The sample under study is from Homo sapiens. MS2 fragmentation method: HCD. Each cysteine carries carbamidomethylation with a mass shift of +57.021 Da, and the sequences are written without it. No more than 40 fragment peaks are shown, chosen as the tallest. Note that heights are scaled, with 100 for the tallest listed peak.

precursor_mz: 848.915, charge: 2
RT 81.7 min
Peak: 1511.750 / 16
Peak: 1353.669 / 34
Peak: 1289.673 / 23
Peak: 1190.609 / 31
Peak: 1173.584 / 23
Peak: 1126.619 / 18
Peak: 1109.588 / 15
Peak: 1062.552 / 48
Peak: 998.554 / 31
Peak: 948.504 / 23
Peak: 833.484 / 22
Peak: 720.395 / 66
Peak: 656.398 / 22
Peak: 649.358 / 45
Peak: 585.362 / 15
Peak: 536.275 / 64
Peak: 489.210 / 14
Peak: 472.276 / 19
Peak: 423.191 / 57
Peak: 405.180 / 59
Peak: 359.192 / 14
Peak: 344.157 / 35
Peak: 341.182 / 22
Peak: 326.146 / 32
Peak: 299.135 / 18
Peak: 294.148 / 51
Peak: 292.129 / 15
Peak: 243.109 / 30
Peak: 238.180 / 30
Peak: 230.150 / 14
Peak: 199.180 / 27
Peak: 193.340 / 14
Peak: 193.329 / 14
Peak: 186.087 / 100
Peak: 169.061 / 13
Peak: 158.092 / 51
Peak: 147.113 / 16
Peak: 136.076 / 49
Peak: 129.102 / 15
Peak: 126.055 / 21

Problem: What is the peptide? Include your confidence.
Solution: NAGTYQNDIALIEM[Oxidation]K
Est. probability: 99%

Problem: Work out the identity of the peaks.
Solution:
* 186.087 = b2
* 720.395 = y6
* 536.275 = y4
* 405.180 = y3-H2O
* 423.191 = y3
* 294.148 = y2
* 158.092 = a2
* 136.076 = immonium Y
* 1062.552 = y9
* 649.358 = y5
* 344.157 = b4
* 1353.669 = y11
* 326.146 = b4-H2O
* 998.554 = y9-CH4SO
* 1190.609 = y10
* 243.109 = b3
* 948.504 = y8
* 1289.673 = y11-CH4SO
* 1173.584 = y10-NH3
* 656.398 = y6-CH4SO
* 833.484 = y7
* 472.276 = y4-CH4SO
* 1511.750 = y13
* 147.113 = y1
* 129.102 = y1-H2O
* 585.362 = y5-CH4SO
* 292.129 = internal YQ
* 489.210 = b5-H2O
* 359.192 = y3-CH4SO
* 230.150 = y2-CH4SO
* 169.061 = b2-NH3

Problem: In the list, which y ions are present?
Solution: y1, y2, y3, y4, y5, y6, y7, y8, y9, y10, y11 and y13.

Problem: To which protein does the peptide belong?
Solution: Complement factor I (CFI, P05156), residues 422 to 436.